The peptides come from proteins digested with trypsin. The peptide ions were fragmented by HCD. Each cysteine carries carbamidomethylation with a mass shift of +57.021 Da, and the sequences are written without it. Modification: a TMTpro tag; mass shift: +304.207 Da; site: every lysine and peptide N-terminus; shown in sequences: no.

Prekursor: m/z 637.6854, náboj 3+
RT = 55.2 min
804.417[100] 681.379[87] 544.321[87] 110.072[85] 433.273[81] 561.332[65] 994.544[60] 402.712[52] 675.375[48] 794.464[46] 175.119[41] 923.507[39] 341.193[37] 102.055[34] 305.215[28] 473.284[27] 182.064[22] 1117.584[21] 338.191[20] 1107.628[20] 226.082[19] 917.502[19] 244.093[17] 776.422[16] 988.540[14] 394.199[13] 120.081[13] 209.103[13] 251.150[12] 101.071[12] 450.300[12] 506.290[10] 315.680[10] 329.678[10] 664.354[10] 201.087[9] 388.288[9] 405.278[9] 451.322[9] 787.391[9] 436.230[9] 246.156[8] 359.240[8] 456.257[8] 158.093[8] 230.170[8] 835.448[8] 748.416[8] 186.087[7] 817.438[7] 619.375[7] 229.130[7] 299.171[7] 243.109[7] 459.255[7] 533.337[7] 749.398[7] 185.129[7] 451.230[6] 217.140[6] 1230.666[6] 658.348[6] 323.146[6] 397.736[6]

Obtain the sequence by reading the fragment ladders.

Neutral mass 1910.034 Da (precursor m/z 637.6854, 3+).

y ions, from the C-terminus, starting at water plus a proton (19.018):
y1 175.119: +156.101 = R
y2 246.156: +71.037 = A
y3 359.240: +113.084 = L/I
y4 473.284: +114.044 = N
y5 544.321: +71.037 = A
y6 681.379: +137.058 = H
y7 794.464: +113.085 = L/I
y8 923.507: +129.043 = E
y9 994.544: +71.037 = A
y10 1107.628: +113.084 = L/I
Subtract the last y ion from the whole peptide (MH+): 803.41 = an unassigned stretch

In the b series, reading runs from the N-terminus and begins at a proton (1.007):
b1 433.273: +432.266 = Q with the terminal +304.21
b2 561.332: +128.059 = Q
b3 675.375: +114.043 = N
b4 804.417: +129.042 = E
b5 917.502: +113.085 = L/I
b6 988.540: +71.038 = A
b7 1117.584: +129.044 = E
b8 1230.666: +113.082 = L/I

Sequence matched: QQNELAELHANLAR (theoretical mass 1910.029 Da). Caveat: nothing in these steps tells L from I.

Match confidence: near certain
Peak assignments: 175.12 [y1], 246.16 [y2], 359.24 [y3], 473.28 [y4], 544.32 [y5], 681.38 [y6], 341.19 [y6++], 794.46 [y7], 397.74 [y7++], 923.51 [y8], 994.54 [y9], 1107.63 [y10], 433.27 [b1], 561.33 [b2], 675.38 [b3], 804.42 [b4], 917.50 [b5], 988.54 [b6], 1117.58 [b7], 1230.67 [b8], 158.09 [y1-NH3], 229.13 [y2-NH3], 456.26 [y4-NH3], 664.35 [y6-NH3], 658.35 [b3-NH3], 787.39 [b4-NH3], 405.28 [a1], 533.34 [a2], 776.42 [a4], 185.13 [int. LA], 186.09 [int. AN], 201.09 [int. AE], 209.10 [int. HA], 226.08 [int. NE-H2O], 243.11 [int. QN], 244.09 [int. NE], 251.15 [int. LH], 299.17 [int. ANL], 323.15 [int. HAN], 436.23 [int. LHAN], 451.23 [int. AELH], 101.07 [Q immonium], 102.06 [E immonium], 110.07 [H immonium], 305.22 [intact tag]